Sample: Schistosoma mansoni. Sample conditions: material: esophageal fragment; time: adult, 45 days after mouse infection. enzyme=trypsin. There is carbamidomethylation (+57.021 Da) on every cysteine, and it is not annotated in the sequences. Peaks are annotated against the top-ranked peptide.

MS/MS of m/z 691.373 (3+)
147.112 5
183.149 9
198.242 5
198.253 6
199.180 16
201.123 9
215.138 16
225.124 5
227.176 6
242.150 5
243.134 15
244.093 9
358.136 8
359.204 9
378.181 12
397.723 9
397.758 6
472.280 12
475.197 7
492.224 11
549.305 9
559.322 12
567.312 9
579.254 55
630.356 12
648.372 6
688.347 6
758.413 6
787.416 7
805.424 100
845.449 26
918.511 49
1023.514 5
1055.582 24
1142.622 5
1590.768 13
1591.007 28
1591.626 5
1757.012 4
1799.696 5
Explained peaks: y1 at 147.112; y3 at 378.181; y4 at 492.224; y5 at 579.254; y7 at 805.424; y8 at 918.511; b2 at 243.134; y2-17 at 201.123; y4-17 at 475.197; y7-18 at 787.416; b2-18 at 225.124; b5-18 at 567.312; b9-18 at 1023.514; a2 at 215.138; int LI-28 at 199.180; int LI at 227.176; int IQ at 242.150; int NE at 244.093; int NEN at 358.136
Possible peptides:
* ELIQTVNENIIILSNCAK, highly likely
Modified residues: only the fixed ones
Calculated mass: 2071.0983 Da
Explained intensity: 62%
Cleavages seen: 7 of 17
Observed mass: 2071.097 Da